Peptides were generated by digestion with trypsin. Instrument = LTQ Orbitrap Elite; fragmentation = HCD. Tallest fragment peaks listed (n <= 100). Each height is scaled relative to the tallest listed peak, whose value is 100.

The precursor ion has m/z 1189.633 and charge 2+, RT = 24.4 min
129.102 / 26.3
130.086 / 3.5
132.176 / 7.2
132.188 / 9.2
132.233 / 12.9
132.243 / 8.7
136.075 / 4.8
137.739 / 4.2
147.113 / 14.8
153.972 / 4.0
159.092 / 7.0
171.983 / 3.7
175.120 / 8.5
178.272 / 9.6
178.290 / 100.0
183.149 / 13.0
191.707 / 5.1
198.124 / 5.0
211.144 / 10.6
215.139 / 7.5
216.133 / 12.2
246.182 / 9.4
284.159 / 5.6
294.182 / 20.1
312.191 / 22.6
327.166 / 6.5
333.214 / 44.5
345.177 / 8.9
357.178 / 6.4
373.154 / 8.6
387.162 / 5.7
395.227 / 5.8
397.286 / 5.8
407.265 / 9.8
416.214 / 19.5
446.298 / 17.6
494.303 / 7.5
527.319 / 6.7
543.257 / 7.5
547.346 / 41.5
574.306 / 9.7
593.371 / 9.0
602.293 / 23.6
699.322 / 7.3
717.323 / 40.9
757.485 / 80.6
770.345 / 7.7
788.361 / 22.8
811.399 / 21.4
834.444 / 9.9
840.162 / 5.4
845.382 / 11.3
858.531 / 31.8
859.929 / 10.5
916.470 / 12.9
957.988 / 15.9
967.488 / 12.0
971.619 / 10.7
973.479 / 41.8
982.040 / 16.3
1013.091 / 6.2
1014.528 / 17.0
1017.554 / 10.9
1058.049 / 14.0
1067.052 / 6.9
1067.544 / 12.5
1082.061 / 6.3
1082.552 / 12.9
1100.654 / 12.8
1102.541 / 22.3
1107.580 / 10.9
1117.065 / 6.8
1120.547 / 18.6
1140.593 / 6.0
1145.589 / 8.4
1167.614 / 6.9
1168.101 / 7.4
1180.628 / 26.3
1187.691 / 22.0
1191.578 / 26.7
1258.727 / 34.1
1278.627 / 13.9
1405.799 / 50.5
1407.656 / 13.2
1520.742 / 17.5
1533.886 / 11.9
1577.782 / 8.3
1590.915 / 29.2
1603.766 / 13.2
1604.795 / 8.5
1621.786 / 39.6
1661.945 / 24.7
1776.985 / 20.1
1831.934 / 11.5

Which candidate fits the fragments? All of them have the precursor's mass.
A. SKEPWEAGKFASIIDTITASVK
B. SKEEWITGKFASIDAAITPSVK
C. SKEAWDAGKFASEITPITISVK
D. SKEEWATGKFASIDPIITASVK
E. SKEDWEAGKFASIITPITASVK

SKEAWDAGKFASEITPITISVK, choice C. The b and y ion matches total 9 for A, 8 for B, 38 for C, 8 for D and 8 for E.

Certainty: very strong
Assigned peaks: 129.10 -> y1-H2O | 130.09 -> y1-NH3 | 147.11 -> y1 | 159.09 -> immonium W | 183.15 -> PI-CO internal | 198.12 -> b2-H2O | 211.14 -> PI internal | 215.14 -> IT internal | 216.13 -> b2 | 246.18 -> y2 | 294.18 -> ITP-H2O internal | 312.19 -> ITP internal | 327.17 -> b3-H2O | 333.21 -> y3 | 345.18 -> b3 | 373.15 -> AWD internal | 416.21 -> b4 | 446.30 -> y4 | 547.35 -> y5 | 602.29 -> b5 | 717.32 -> b6 | 757.49 -> y7 | 770.35 -> b7-H2O | 788.36 -> b7 | 811.40 -> b15++ | 845.38 -> b8 | 858.53 -> y8 | 859.93 -> b16++ | 916.47 -> b17++ | 957.99 -> b18-H2O++ | 971.62 -> y9 | 973.48 -> b9 | 982.04 -> y18++ | 1014.53 -> b19-H2O++ | 1017.55 -> y19++ | 1058.05 -> b20-H2O++ | 1067.05 -> b20++ | 1082.06 -> y20++ | 1100.65 -> y10 | 1102.54 -> b10-H2O | 1107.58 -> b21-H2O++ | 1120.55 -> b10 | 1180.63 -> precursor-H2O++ | 1187.69 -> y11 | 1191.58 -> b11 | 1258.73 -> y12 | 1278.63 -> b12 | 1405.80 -> y13 | 1407.66 -> b13 | 1520.74 -> b14 | 1533.89 -> y14 | 1590.92 -> y15 | 1603.77 -> b15-H2O | 1621.79 -> b15 | 1661.95 -> y16 | 1776.99 -> y17 | 1831.93 -> b17